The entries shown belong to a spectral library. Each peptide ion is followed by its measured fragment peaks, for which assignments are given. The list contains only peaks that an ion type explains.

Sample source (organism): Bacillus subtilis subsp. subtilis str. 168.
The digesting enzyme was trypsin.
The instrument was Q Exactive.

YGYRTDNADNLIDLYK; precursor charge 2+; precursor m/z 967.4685
129.102[64%] = y1-H2O;
130.086[42%] = y1-NH3;
136.075[83%] = Imm-Y;
147.113[97%] = y1;
292.164[28%] = y2-H2O;
310.176[100%] = y2;
423.258[36%] = y3;
538.288[34%] = y4;
756.338[37%] = b6;
1056.438[24%] = b9;
1170.480[23%] = b10;
1624.762[14%] = b14;
1933.928[88%] = prec
Estimated confidence: 99%

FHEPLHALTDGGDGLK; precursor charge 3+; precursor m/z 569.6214
110.072[99%] = Imm-H;
120.081[25%] = Imm-F;
129.103[74%] = y1-H2O;
130.087[53%] = y1-NH3;
147.113[100%] = y1;
159.113[12%] = y3^2;
260.197[18%] = y2;
285.135[50%] = b2;
317.219[26%] = y3;
381.190[27%] = b6^2;
414.177[23%] = b3;
624.312[14%] = b5;
762.365[15%] = y8;
875.445[10%] = y9;
946.478[14%] = y10
Estimated confidence: 99%

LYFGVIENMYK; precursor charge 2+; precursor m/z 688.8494
102.056[3%] = Imm-E;
120.081[51%] = Imm-F;
129.102[20%] = y1-H2O;
130.087[7%] = y1-NH3;
136.076[100%] = Imm-Y;
147.113[8%] = y1;
205.097[6%] = internal FG;
249.160[78%] = a2;
270.183[3%] = internal GVI;
277.155[28%] = b2;
304.166[8%] = internal FGV;
310.175[8%] = y2;
368.158[3%] = internal YFG;
441.219[5%] = y3;
555.262[8%] = y4;
684.305[7%] = y5;
797.384[13%] = y6;
953.479[16%] = y8;
1100.545[26%] = y9
Estimated confidence: 99%